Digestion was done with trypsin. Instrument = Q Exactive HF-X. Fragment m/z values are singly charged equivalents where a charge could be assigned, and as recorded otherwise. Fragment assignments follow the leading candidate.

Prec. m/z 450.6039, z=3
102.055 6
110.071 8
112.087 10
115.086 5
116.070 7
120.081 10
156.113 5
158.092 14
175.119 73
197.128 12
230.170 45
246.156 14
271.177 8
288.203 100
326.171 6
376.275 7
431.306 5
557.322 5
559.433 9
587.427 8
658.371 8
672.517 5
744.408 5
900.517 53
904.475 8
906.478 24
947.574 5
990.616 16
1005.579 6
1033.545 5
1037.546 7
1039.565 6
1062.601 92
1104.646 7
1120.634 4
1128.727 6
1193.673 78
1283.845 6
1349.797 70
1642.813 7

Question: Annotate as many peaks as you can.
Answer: 112.087 is Imm-R-NH3, 158.092 is y1-NH3+, 175.119 is y1+, 230.170 is tag ion, 271.177 is y2-NH3+, 288.203 is y2+, 559.433 is a1+, 587.427 is b1+, 672.517 is a2+, 947.574 is b4+, 1062.601 is b5+, 1349.797 is precursor+

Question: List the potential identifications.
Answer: (+229.16)-K(+229.16)IC(+57.02)SDIR 95%

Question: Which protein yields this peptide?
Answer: Molybdopterin synthase catalytic subunit (MOCS2, O96007), residues 105 to 111.

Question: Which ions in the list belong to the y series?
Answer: y1 and y2.

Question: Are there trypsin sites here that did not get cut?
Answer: 1; cleavage was missed after K1.